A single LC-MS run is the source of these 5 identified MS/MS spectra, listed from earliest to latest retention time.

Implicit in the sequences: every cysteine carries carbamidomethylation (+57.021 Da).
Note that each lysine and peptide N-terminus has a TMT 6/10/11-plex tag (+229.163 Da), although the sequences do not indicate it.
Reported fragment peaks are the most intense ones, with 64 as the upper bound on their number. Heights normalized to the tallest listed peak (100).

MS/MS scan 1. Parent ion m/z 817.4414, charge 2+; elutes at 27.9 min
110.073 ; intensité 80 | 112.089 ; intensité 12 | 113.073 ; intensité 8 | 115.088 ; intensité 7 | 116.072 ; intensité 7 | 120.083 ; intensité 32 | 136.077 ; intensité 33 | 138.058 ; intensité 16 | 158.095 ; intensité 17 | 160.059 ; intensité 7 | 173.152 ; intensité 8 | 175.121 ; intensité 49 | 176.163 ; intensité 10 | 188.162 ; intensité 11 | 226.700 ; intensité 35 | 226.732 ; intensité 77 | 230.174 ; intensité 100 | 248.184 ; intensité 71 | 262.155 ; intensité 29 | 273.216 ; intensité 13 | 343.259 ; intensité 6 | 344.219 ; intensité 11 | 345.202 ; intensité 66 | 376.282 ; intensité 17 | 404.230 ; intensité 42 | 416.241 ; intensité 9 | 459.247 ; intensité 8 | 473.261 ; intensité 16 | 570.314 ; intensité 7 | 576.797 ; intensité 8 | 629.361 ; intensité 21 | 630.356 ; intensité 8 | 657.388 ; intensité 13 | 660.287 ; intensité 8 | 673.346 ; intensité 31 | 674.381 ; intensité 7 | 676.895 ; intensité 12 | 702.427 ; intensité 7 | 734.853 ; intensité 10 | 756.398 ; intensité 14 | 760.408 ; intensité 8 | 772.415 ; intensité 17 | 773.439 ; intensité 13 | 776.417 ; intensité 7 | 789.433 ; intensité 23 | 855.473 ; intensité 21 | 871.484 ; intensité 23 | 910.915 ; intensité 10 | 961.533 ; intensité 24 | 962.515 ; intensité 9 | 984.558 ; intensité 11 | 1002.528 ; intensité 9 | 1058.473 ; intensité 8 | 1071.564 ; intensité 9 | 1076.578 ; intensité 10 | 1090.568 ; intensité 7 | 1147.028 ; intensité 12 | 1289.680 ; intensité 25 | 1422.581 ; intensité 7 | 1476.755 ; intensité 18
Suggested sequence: N(deam)NVDVVIMDTAGR [98%]
Modifications: deamidation on N1; Molecular formula: C65[13C]4H117N18[15N]O24S
Matched peaks:
110.073 ; intensité 80 (unassigned) | 112.089 ; intensité 12 (imm. R-NH3) | 113.073 ; intensité 8 (unassigned) | 115.088 ; intensité 7 (unassigned) | 116.072 ; intensité 7 (unassigned) | 120.083 ; intensité 32 (unassigned) | 136.077 ; intensité 33 (unassigned) | 138.058 ; intensité 16 (unassigned) | 158.095 ; intensité 17 (y1-NH3) | 160.059 ; intensité 7 (unassigned) | 173.152 ; intensité 8 (unassigned) | 175.121 ; intensité 49 (y1) | 176.163 ; intensité 10 (unassigned) | 188.162 ; intensité 11 (unassigned) | 226.700 ; intensité 35 (unassigned) | 226.732 ; intensité 77 (unassigned) | 230.174 ; intensité 100 (whole tag) | 248.184 ; intensité 71 (unassigned) | 262.155 ; intensité 29 (unassigned) | 273.216 ; intensité 13 (unassigned) | 343.259 ; intensité 6 (unassigned) | 344.219 ; intensité 11 (unassigned) | 345.202 ; intensité 66 (b1) | 376.282 ; intensité 17 (unassigned) | 404.230 ; intensité 42 (y4) | 416.241 ; intensité 9 (unassigned) | 459.247 ; intensité 8 (b2) | 473.261 ; intensité 16 (unassigned) | 570.314 ; intensité 7 (unassigned) | 576.797 ; intensité 8 (unassigned) | 629.361 ; intensité 21 (unassigned) | 630.356 ; intensité 8 (unassigned) | 657.388 ; intensité 13 (unassigned) | 660.287 ; intensité 8 (unassigned) | 673.346 ; intensité 31 (b4) | 674.381 ; intensité 7 (unassigned) | 676.895 ; intensité 12 (unassigned) | 702.427 ; intensité 7 (unassigned) | 734.853 ; intensité 10 (unassigned) | 756.398 ; intensité 14 (unassigned) | 760.408 ; intensité 8 (unassigned) | 772.415 ; intensité 17 (b5) | 773.439 ; intensité 13 (unassigned) | 776.417 ; intensité 7 (unassigned) | 789.433 ; intensité 23 (unassigned) | 855.473 ; intensité 21 (unassigned) | 871.484 ; intensité 23 (b6) | 910.915 ; intensité 10 (unassigned) | 961.533 ; intensité 24 (y9) | 962.515 ; intensité 9 (unassigned) | 984.558 ; intensité 11 (unassigned) | 1002.528 ; intensité 9 (unassigned) | 1058.473 ; intensité 8 (unassigned) | 1071.564 ; intensité 9 (unassigned) | 1076.578 ; intensité 10 (unassigned) | 1090.568 ; intensité 7 (unassigned) | 1147.028 ; intensité 12 (unassigned) | 1289.680 ; intensité 25 (y12) | 1422.581 ; intensité 7 (unassigned) | 1476.755 ; intensité 18 (unassigned)

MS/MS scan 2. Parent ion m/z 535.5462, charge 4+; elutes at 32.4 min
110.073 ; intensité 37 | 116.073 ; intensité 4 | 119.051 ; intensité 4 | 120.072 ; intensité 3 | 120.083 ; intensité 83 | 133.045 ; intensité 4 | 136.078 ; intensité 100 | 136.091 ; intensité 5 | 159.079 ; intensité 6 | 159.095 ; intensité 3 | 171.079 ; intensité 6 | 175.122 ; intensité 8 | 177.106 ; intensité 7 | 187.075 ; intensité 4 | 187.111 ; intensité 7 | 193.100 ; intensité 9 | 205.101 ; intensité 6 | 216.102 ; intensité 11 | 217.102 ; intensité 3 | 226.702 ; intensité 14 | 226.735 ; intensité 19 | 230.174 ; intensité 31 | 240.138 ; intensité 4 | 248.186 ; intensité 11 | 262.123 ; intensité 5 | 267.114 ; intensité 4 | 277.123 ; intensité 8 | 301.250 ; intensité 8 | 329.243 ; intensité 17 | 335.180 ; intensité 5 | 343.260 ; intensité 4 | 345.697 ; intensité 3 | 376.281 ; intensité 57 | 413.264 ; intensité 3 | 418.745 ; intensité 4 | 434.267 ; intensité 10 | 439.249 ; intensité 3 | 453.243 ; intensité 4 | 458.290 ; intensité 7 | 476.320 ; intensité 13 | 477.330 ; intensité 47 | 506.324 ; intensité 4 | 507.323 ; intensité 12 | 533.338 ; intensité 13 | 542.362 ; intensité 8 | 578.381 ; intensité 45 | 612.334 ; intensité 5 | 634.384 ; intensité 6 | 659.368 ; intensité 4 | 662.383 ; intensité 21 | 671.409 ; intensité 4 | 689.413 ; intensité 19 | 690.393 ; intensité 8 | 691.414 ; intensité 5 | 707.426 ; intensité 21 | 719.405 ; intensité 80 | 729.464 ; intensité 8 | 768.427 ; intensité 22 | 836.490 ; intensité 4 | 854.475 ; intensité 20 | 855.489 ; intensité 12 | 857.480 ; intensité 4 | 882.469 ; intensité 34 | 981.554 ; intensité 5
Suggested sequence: VFGEGYVSTGGFETTK at M+2 [99%]
Modifications: only the fixed ones; Molecular formula: C92[13C]8H151N19[15N]2O30
Matched peaks:
110.073 ; intensité 37 (unassigned) | 116.073 ; intensité 4 (unassigned) | 119.051 ; intensité 4 (unassigned) | 120.072 ; intensité 3 (unassigned) | 120.083 ; intensité 83 (imm. F) | 133.045 ; intensité 4 (unassigned) | 136.078 ; intensité 100 (imm. Y) | 136.091 ; intensité 5 (unassigned) | 159.079 ; intensité 6 (TG internal) | 159.095 ; intensité 3 (unassigned) | 171.079 ; intensité 6 (unassigned) | 175.122 ; intensité 8 (unassigned) | 177.106 ; intensité 7 (FG-CO internal) | 187.075 ; intensité 4 (GE internal) | 187.111 ; intensité 7 (VS internal) | 193.100 ; intensité 9 (unassigned) | 205.101 ; intensité 6 (FG internal) | 216.102 ; intensité 11 (TGG internal) | 217.102 ; intensité 3 (TGG internal 13C) | 226.702 ; intensité 14 (unassigned) | 226.735 ; intensité 19 (unassigned) | 230.174 ; intensité 31 (whole tag) | 240.138 ; intensité 4 (unassigned) | 248.186 ; intensité 11 (unassigned) | 262.123 ; intensité 5 (GGF internal) | 267.114 ; intensité 4 (unassigned) | 277.123 ; intensité 8 (FE internal) | 301.250 ; intensité 8 (a1) | 329.243 ; intensité 17 (b1) | 335.180 ; intensité 5 (unassigned) | 343.260 ; intensité 4 (unassigned) | 345.697 ; intensité 3 (y4-NH3^2) | 376.281 ; intensité 57 (y1) | 413.264 ; intensité 3 (unassigned) | 418.745 ; intensité 4 (y5-H2O^2) | 434.267 ; intensité 10 (unassigned) | 439.249 ; intensité 3 (unassigned) | 453.243 ; intensité 4 (unassigned) | 458.290 ; intensité 7 (unassigned) | 476.320 ; intensité 13 (b2) | 477.330 ; intensité 47 (y2) | 506.324 ; intensité 4 (unassigned) | 507.323 ; intensité 12 (unassigned) | 533.338 ; intensité 13 (b3) | 542.362 ; intensité 8 (unassigned) | 578.381 ; intensité 45 (y3) | 612.334 ; intensité 5 (unassigned) | 634.384 ; intensité 6 (a4) | 659.368 ; intensité 4 (unassigned) | 662.383 ; intensité 21 (b4) | 671.409 ; intensité 4 (unassigned) | 689.413 ; intensité 19 (y4-H2O) | 690.393 ; intensité 8 (y4-NH3) | 691.414 ; intensité 5 (a5) | 707.426 ; intensité 21 (y4) | 719.405 ; intensité 80 (b5) | 729.464 ; intensité 8 (unassigned) | 768.427 ; intensité 22 (unassigned) | 836.490 ; intensité 4 (y5-H2O) | 854.475 ; intensité 20 (a6) | 855.489 ; intensité 12 (a6 13C) | 857.480 ; intensité 4 (unassigned) | 882.469 ; intensité 34 (b6) | 981.554 ; intensité 5 (b7)

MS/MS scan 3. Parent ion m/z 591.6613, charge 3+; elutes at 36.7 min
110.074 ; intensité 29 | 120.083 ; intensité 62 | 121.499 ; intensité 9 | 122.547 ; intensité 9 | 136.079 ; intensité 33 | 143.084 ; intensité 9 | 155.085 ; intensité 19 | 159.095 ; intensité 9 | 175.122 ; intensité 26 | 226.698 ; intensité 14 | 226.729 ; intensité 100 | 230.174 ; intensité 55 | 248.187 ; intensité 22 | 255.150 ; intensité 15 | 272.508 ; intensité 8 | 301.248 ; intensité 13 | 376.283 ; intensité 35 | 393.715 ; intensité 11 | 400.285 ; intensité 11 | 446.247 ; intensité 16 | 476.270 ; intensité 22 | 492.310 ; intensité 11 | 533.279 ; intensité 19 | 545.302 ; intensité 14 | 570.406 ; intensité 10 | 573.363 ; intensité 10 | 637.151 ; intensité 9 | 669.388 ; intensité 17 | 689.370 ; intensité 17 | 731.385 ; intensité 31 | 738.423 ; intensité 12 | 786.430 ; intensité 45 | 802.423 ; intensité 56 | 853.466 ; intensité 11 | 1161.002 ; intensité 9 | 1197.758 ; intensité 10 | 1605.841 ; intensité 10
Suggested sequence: WEWAIAPGVSPSSR at M+1 [99%]
Modifications: only the fixed ones; Molecular formula: C79[13C]4H123N20[15N]O22
Matched peaks:
110.074 ; intensité 29 (unassigned) | 120.083 ; intensité 62 (unassigned) | 121.499 ; intensité 9 (unassigned) | 122.547 ; intensité 9 (unassigned) | 136.079 ; intensité 33 (unassigned) | 143.084 ; intensité 9 (unassigned) | 155.085 ; intensité 19 (unassigned) | 159.095 ; intensité 9 (imm. W) | 175.122 ; intensité 26 (y1) | 226.698 ; intensité 14 (unassigned) | 226.729 ; intensité 100 (unassigned) | 230.174 ; intensité 55 (whole tag) | 248.187 ; intensité 22 (unassigned) | 255.150 ; intensité 15 (unassigned) | 272.508 ; intensité 8 (unassigned) | 301.248 ; intensité 13 (unassigned) | 376.283 ; intensité 35 (unassigned) | 393.715 ; intensité 11 (y8^2) | 400.285 ; intensité 11 (unassigned) | 446.247 ; intensité 16 (y4) | 476.270 ; intensité 22 (unassigned) | 492.310 ; intensité 11 (unassigned) | 533.279 ; intensité 19 (y5) | 545.302 ; intensité 14 (b2) | 570.406 ; intensité 10 (unassigned) | 573.363 ; intensité 10 (unassigned) | 637.151 ; intensité 9 (unassigned) | 669.388 ; intensité 17 (unassigned) | 689.370 ; intensité 17 (y7) | 731.385 ; intensité 31 (b3) | 738.423 ; intensité 12 (unassigned) | 786.430 ; intensité 45 (y8) | 802.423 ; intensité 56 (b4) | 853.466 ; intensité 11 (unassigned) | 1161.002 ; intensité 9 (unassigned) | 1197.758 ; intensité 10 (unassigned) | 1605.841 ; intensité 10 (unassigned)

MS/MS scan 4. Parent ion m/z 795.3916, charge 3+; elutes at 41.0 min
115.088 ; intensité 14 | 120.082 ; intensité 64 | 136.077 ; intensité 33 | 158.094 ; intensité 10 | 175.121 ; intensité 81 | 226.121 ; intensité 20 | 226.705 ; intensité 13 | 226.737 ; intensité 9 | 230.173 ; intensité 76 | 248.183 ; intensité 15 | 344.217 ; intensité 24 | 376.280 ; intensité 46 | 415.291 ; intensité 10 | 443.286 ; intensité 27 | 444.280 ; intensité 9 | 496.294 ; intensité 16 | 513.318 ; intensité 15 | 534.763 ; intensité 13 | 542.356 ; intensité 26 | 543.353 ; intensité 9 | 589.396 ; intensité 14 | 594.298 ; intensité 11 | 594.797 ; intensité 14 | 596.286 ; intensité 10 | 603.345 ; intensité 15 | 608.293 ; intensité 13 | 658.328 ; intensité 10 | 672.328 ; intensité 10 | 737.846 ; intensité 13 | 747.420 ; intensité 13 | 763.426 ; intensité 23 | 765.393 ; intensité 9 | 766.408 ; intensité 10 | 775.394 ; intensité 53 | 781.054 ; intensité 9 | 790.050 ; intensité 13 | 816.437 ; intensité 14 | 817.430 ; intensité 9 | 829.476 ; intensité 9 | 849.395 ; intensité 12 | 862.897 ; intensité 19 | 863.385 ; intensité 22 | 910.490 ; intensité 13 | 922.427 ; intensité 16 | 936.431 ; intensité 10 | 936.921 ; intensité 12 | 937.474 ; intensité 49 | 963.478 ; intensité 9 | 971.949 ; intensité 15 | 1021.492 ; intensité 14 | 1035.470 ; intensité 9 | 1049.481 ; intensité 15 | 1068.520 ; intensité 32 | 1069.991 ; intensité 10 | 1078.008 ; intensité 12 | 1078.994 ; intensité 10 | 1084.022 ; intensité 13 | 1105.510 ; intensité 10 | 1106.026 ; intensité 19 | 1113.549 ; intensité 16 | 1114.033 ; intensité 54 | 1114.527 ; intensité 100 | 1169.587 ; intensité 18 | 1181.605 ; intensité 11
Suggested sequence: NVVCNFTEGAMYSFPQIR with a sodium ion in place of a proton (+21.982 Da); the site is not settled [90%]
Species: Arabidopsis thaliana
Matched peaks:
115.088 ; intensité 14 (unassigned) | 120.082 ; intensité 64 (imm. F) | 136.077 ; intensité 33 (imm. Y) | 158.094 ; intensité 10 (y1-NH3) | 175.121 ; intensité 81 (y1) | 226.121 ; intensité 20 (unassigned) | 226.705 ; intensité 13 (unassigned) | 226.737 ; intensité 9 (unassigned) | 230.173 ; intensité 76 (whole tag) | 248.183 ; intensité 15 (unassigned) | 344.217 ; intensité 24 (b1) | 376.280 ; intensité 46 (unassigned) | 415.291 ; intensité 10 (a2) | 443.286 ; intensité 27 (b2) | 444.280 ; intensité 9 (unassigned) | 496.294 ; intensité 16 (y4-NH3) | 513.318 ; intensité 15 (y4) | 534.763 ; intensité 13 (unassigned) | 542.356 ; intensité 26 (b3) | 543.353 ; intensité 9 (b3 13C) | 589.396 ; intensité 14 (unassigned) | 594.298 ; intensité 11 (unassigned) | 594.797 ; intensité 14 (unassigned) | 596.286 ; intensité 10 (unassigned) | 603.345 ; intensité 15 (unassigned) | 608.293 ; intensité 13 (unassigned) | 658.328 ; intensité 10 (unassigned) | 672.328 ; intensité 10 (unassigned) | 737.846 ; intensité 13 (unassigned) | 747.420 ; intensité 13 (y6) | 763.426 ; intensité 23 (unassigned) | 765.393 ; intensité 9 (unassigned) | 766.408 ; intensité 10 (unassigned) | 775.394 ; intensité 53 (unassigned) | 781.054 ; intensité 9 (unassigned) | 790.050 ; intensité 13 (unassigned) | 816.437 ; intensité 14 (b5) | 817.430 ; intensité 9 (b5 13C) | 829.476 ; intensité 9 (unassigned) | 849.395 ; intensité 12 (unassigned) | 862.897 ; intensité 19 (unassigned) | 863.385 ; intensité 22 (unassigned) | 910.490 ; intensité 13 (y7) | 922.427 ; intensité 16 (unassigned) | 936.431 ; intensité 10 (unassigned) | 936.921 ; intensité 12 (unassigned) | 937.474 ; intensité 49 (unassigned) | 963.478 ; intensité 9 (unassigned) | 971.949 ; intensité 15 (unassigned) | 1021.492 ; intensité 14 (unassigned) | 1035.470 ; intensité 9 (unassigned) | 1049.481 ; intensité 15 (unassigned) | 1068.520 ; intensité 32 (unassigned) | 1069.991 ; intensité 10 (unassigned) | 1078.008 ; intensité 12 (unassigned) | 1078.994 ; intensité 10 (unassigned) | 1084.022 ; intensité 13 (unassigned) | 1105.510 ; intensité 10 (unassigned) | 1106.026 ; intensité 19 (unassigned) | 1113.549 ; intensité 16 (unassigned) | 1114.033 ; intensité 54 (unassigned) | 1114.527 ; intensité 100 (unassigned) | 1169.587 ; intensité 18 (y10) | 1181.605 ; intensité 11 (unassigned)

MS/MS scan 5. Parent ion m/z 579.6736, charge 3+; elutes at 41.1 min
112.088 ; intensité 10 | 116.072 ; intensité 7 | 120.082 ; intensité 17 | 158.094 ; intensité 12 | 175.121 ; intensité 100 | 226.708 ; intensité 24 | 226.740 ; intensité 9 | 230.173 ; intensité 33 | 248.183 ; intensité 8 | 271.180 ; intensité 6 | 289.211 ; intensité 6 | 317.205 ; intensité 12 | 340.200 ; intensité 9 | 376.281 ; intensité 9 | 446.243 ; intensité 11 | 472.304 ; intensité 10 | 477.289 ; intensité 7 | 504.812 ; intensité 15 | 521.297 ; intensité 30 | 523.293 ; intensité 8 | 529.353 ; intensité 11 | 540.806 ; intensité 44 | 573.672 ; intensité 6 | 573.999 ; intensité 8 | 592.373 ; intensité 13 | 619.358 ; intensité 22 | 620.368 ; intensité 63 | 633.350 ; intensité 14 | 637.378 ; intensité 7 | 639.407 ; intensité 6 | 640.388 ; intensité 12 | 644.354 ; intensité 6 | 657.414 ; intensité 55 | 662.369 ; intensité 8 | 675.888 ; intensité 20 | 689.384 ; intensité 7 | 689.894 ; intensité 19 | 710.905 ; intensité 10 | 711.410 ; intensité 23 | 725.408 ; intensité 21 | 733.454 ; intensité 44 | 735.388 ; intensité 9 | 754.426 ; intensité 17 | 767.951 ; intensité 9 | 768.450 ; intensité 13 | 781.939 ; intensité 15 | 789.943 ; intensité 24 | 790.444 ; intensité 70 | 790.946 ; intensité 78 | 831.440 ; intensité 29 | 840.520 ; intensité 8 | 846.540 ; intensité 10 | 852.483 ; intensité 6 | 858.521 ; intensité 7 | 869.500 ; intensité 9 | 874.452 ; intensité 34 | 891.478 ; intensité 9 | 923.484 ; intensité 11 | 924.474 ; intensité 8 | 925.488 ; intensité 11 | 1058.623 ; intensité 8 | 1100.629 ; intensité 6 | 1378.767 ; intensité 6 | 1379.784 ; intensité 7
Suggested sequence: SFGVLIPDQGIALR, carrying a sodium ion in place of a proton (+21.982 Da) at an undetermined site [90%]
Matched peaks:
112.088 ; intensité 10 (imm. R-NH3) | 116.072 ; intensité 7 (unassigned) | 120.082 ; intensité 17 (imm. F) | 158.094 ; intensité 12 (y1-NH3) | 175.121 ; intensité 100 (y1) | 226.708 ; intensité 24 (unassigned) | 226.740 ; intensité 9 (unassigned) | 230.173 ; intensité 33 (whole tag) | 248.183 ; intensité 8 (unassigned) | 271.180 ; intensité 6 (y2-NH3) | 289.211 ; intensité 6 (a1) | 317.205 ; intensité 12 (b1) | 340.200 ; intensité 9 (unassigned) | 376.281 ; intensité 9 (unassigned) | 446.243 ; intensité 11 (y8^2) | 472.304 ; intensité 10 (unassigned) | 477.289 ; intensité 7 (unassigned) | 504.812 ; intensité 15 (unassigned) | 521.297 ; intensité 30 (b3) | 523.293 ; intensité 8 (unassigned) | 529.353 ; intensité 11 (y5) | 540.806 ; intensité 44 (unassigned) | 573.672 ; intensité 6 (prec-H2O^3) | 573.999 ; intensité 8 (prec-NH3^3) | 592.373 ; intensité 13 (a4) | 619.358 ; intensité 22 (unassigned) | 620.368 ; intensité 63 (b4) | 633.350 ; intensité 14 (unassigned) | 637.378 ; intensité 7 (y12^2) | 639.407 ; intensité 6 (unassigned) | 640.388 ; intensité 12 (y6-NH3) | 644.354 ; intensité 6 (unassigned) | 657.414 ; intensité 55 (y6) | 662.369 ; intensité 8 (unassigned) | 675.888 ; intensité 20 (unassigned) | 689.384 ; intensité 7 (unassigned) | 689.894 ; intensité 19 (unassigned) | 710.905 ; intensité 10 (y13^2) | 711.410 ; intensité 23 (unassigned) | 725.408 ; intensité 21 (unassigned) | 733.454 ; intensité 44 (b5) | 735.388 ; intensité 9 (unassigned) | 754.426 ; intensité 17 (unassigned) | 767.951 ; intensité 9 (unassigned) | 768.450 ; intensité 13 (unassigned) | 781.939 ; intensité 15 (unassigned) | 789.943 ; intensité 24 (unassigned) | 790.444 ; intensité 70 (unassigned) | 790.946 ; intensité 78 (unassigned) | 831.440 ; intensité 29 (unassigned) | 840.520 ; intensité 8 (unassigned) | 846.540 ; intensité 10 (b6) | 852.483 ; intensité 6 (unassigned) | 858.521 ; intensité 7 (unassigned) | 869.500 ; intensité 9 (unassigned) | 874.452 ; intensité 34 (y8-NH3) | 891.478 ; intensité 9 (y8) | 923.484 ; intensité 11 (unassigned) | 924.474 ; intensité 8 (unassigned) | 925.488 ; intensité 11 (unassigned) | 1058.623 ; intensité 8 (unassigned) | 1100.629 ; intensité 6 (y10-NH3) | 1378.767 ; intensité 6 (b11) | 1379.784 ; intensité 7 (b11 13C)

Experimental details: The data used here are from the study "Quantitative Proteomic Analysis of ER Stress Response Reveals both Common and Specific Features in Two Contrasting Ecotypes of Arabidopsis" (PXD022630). Source species: Arabidopsis thaliana. For digestion, trypsin was used. The measurements used Q Exactive as the mass spectrometer and HCD for fragmentation.